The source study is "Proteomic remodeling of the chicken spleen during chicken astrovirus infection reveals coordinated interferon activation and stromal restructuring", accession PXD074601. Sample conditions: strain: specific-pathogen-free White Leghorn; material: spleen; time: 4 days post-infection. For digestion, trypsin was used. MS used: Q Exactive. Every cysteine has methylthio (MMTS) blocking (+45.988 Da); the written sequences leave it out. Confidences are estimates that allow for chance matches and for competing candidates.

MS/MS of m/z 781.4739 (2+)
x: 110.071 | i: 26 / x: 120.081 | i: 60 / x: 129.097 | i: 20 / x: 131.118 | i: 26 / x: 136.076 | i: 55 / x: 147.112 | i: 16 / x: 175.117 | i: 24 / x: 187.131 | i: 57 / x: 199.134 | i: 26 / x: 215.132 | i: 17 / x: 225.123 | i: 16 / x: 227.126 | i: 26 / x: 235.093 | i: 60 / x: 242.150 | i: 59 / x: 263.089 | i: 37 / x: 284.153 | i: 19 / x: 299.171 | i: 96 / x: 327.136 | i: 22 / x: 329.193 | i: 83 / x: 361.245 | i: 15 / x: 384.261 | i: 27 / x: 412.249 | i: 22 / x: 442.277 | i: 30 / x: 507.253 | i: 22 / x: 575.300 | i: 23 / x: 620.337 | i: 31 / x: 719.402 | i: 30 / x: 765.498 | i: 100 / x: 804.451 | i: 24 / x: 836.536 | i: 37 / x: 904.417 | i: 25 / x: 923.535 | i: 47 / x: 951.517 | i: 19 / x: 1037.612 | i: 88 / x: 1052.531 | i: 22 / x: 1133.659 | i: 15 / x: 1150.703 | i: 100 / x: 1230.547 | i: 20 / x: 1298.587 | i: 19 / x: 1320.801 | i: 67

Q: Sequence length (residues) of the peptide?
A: The peptide has 15 residues.

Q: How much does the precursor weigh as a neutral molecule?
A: Subtract 1.00728 from the m/z and multiply the result by 2: 1560.933 Da.

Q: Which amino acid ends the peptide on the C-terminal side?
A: Residue: arginine (R).

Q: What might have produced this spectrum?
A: LQGILNSAPLLLPGR
Conf.: confident

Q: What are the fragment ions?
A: 175.12 [y1 +R] | 329.19 [y3 +PG] | 442.28 [y4 +L] | 765.50 [y7 +PLL] | 836.54 [y8 +A] | 1037.61 [y10 +NS] | 1150.70 [y11 +L] | 1320.80 [y13 +GI] | 242.15 [b2 +LQ] | 299.17 [b3 +G] | 1133.66 [y11-NH3] | 225.12 [b2-NH3]
Further peaks fit a co-eluting peptide: CLCPEGFVLSSTGR/2 at m/z 780.84, with 263.09 [b2] | 507.25 [y5] | 620.34 [y6] | 719.40 [y7] | 1052.53 [y10] | 1298.59 [y12]